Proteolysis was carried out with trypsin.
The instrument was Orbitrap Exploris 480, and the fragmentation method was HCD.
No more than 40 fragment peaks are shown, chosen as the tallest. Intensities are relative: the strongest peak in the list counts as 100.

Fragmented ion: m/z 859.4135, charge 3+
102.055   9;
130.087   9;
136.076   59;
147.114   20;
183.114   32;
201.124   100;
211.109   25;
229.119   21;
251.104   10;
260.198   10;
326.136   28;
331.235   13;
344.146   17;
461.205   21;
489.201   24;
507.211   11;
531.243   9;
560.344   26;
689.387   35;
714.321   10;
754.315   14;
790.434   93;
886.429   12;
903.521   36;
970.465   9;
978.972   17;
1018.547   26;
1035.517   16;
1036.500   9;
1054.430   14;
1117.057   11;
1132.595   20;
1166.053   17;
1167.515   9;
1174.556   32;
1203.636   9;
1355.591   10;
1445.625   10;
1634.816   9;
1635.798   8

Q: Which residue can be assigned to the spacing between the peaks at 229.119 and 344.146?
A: Subtraction gives 115.027, which matches the residue mass of aspartate (D) (115.027).

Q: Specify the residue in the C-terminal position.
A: K, lysine.

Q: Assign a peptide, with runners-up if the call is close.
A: EVDYINAHGTGTDANDLTETQAIK
ID confidence: 99%
Lower-ranked matches: none close

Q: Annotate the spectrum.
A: {"y1": 147.114, "y2": 260.198, "y3": 331.235, "y5": 560.344, "y6": 689.387, "y7": 790.434, "y8": 903.521, "y9": 1018.547, "y10": 1132.595, "y11": 1203.636, "y16": 1634.816, "y17++": 886.429, "y19++": 978.972, "y20++": 1035.517, "y21++": 1117.057, "y22++": 1174.556, "b2": 229.119, "b3": 344.146, "b4": 507.211, "y1-NH3": 130.087, "y19-NH3++": 970.465, "y22-NH3++": 1166.053, "b2-H2O": 211.109, "b3-H2O": 326.136, "b4-H2O": 489.201, "b13-H2O": 1355.591, "b14-NH3++": 714.321, "a1": 102.055, "a2": 201.124, "imm Y": 136.076}